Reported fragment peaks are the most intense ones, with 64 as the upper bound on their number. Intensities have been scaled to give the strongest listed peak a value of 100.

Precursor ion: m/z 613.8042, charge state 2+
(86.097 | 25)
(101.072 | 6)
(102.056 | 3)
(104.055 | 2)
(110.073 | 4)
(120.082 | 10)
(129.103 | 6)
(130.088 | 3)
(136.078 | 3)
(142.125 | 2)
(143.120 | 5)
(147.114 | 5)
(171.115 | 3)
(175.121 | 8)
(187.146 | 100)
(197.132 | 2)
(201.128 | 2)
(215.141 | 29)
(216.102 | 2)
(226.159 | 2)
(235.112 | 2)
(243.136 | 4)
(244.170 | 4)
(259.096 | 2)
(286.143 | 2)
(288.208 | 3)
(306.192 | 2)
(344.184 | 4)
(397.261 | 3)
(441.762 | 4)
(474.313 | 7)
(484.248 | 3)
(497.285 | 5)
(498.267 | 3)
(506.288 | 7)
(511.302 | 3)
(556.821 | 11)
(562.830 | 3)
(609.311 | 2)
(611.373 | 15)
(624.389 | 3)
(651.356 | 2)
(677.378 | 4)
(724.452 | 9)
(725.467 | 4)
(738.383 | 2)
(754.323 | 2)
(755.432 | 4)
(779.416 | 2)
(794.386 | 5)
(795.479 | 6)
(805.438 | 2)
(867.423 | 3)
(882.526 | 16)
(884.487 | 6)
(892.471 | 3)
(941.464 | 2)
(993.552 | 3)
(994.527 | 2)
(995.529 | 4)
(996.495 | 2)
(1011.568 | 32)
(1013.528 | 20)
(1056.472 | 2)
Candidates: {"GLDFGQEGFTR": 0.55}
Precursor neutral mass: 1225.594 Da
Annotated peaks:
* 86.10 = immonium L/I
* 120.08 = immonium F
* 175.12 = y1
* 101.07 = immonium Q
* 143.12 = a2
* 794.39 = y7
* 102.06 = immonium E
* 171.12 = b2
* 609.31 = y5
* 286.14 = b3
* 1056.47 = y9
* 941.46 = y8

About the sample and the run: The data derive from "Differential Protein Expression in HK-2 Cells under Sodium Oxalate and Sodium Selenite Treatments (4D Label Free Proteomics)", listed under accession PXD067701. The sample is from Homo sapiens. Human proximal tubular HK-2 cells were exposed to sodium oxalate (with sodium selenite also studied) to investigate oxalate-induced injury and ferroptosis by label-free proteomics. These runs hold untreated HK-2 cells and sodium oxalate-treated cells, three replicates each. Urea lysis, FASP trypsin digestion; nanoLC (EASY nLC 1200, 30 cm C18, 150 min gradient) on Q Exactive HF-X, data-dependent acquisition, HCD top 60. Protease for the digest: trypsin. The spectra were recorded with HCD fragmentation.